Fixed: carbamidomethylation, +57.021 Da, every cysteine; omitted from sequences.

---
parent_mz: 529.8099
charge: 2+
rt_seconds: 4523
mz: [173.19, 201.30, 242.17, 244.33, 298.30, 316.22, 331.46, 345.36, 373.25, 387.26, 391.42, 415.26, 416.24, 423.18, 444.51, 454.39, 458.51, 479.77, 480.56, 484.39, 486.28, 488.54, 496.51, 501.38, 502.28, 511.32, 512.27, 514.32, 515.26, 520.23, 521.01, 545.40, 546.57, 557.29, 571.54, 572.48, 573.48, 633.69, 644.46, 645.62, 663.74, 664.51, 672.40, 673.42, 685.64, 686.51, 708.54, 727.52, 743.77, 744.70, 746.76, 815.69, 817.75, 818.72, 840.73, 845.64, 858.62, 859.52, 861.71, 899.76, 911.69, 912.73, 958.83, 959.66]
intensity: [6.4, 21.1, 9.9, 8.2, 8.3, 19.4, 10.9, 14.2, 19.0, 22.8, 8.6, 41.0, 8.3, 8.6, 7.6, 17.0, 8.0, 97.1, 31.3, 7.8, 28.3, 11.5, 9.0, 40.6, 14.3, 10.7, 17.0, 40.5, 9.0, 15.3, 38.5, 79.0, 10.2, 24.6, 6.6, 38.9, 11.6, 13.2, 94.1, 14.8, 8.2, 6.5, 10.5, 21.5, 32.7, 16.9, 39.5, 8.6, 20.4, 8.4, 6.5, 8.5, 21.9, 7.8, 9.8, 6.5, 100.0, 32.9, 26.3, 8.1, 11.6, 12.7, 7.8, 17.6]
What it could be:
- VTDVVGDLLK (confidence 99%)
Protein match: Uncharacterized protein (MXAN_4552, Q1D3Q3)
Position in protein: 95-104
Species: Myxococcus xanthus
Neutral mass: 1057.605 Da
Residues whose order the peaks leave open: L8-K10
Annotation: 373.25 (y3) | 545.40 (y5) | 644.46 (y6) | 858.62 (y8) | 959.66 (y9) | 201.30 (b2) | 316.22 (b3) | 415.26 (b4) | 514.32 (b5) | 571.54 (b6) | 242.17 (y2-H2O) | 173.19 (a2) | 387.26 (a4) | 521.01 (prec-H2O²⁺) | 416.24 (b4 isotope) | 515.26 (b5 isotope) | 546.57 (y5 isotope) | 645.62 (y6 isotope) | 859.52 (y8 isotope)

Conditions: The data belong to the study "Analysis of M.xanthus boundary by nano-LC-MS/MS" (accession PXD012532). The sample was obtained from Myxococcus xanthus DK 1622. Experimental condition: strain: DK1622; material: colony cells from interaction zone; medium: CTT agar (1.5%); pairing: wild type with wild type (non-boundary); genotype: wild type. Digest: trypsin. The fragmentation method was CID, and the measurements were made on LTQ Orbitrap Velos. MS2 resolution: low (0.5 m/z tolerance).